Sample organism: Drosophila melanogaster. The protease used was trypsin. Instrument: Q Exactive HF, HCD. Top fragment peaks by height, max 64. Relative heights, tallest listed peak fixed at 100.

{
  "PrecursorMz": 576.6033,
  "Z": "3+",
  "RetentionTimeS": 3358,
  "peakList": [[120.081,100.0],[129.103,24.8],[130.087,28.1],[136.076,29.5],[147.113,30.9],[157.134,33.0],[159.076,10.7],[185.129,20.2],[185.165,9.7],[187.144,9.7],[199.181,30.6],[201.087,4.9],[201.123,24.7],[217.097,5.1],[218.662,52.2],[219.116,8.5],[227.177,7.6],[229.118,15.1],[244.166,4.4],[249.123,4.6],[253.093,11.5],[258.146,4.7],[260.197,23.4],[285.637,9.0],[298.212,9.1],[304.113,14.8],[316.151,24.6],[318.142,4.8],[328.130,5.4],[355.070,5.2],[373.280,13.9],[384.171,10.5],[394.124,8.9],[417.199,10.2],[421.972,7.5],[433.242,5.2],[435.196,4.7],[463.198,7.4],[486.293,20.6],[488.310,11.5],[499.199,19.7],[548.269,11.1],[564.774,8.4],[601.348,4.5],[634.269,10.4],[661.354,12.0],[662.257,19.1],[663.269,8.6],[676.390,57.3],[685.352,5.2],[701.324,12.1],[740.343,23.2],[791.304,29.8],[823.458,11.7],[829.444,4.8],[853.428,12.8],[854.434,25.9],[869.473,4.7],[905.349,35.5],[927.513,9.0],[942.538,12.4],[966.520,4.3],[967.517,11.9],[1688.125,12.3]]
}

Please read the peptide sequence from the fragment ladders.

In neutral form, the 3+ precursor at m/z 576.6033 has a mass of 1726.788 Da.

Reading the y ions from the C-terminus, with water plus a proton (19.018) as the start:
y1 147.113: +128.095 = K
y2 260.197: +113.084 = L/I
y3 373.280: +113.083 = L/I
y4 488.310: +115.030 = D
y6 676.390: +188.080 = a gap that fits G + M, or S + T (order open)
y7 823.458: +147.068 = F
The gap from the last y ion to the whole peptide (MH+) is 904.34, which corresponds to an unresolved gap

b series, reading in from the N-terminus, initial value a proton (1.007):
b(n) 384.171: +383.164 = an unresolved gap
b(n) 499.199: +115.028 = D
b(n) 662.257: +163.058 = Y
b(n) 791.304: +129.047 = E
b(n) 905.349: +114.045 = N

So far the sequence reads [383.164]DYENF[188.080]DLLK, with masses in place of the unread parts. Any L could be I.

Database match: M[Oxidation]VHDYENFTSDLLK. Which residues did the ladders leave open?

M[Oxidation]VH accounts for the 383.164 gap (calc. 383.163).
TS accounts for the 188.080 gap (calc. 188.080).
Total: 1726.787 Da calculated, 1726.788 Da from the precursor.

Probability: 99%
Peaks accounted for: imm(F) at 120.08, y1-H2O at 129.10, y1-NH3 at 130.09, imm(Y) at 136.08, y1 at 147.11, y3++ at 187.14, LL-CO internal at 199.18, DL-CO internal at 201.12, a2 at 219.12, LL internal at 227.18, DL internal at 229.12, FT internal at 249.12, HD internal at 253.09, y2 at 260.20, TSD internal at 304.11, SDL internal at 316.15, y3 at 373.28, b3 at 384.17, TSDL internal at 417.20, b4-CH4SO at 435.20, y4 at 488.31, b4 at 499.20, a5 at 634.27, b5 at 662.26, y6 at 676.39, b6 at 791.30, y7 at 823.46, b7 at 905.35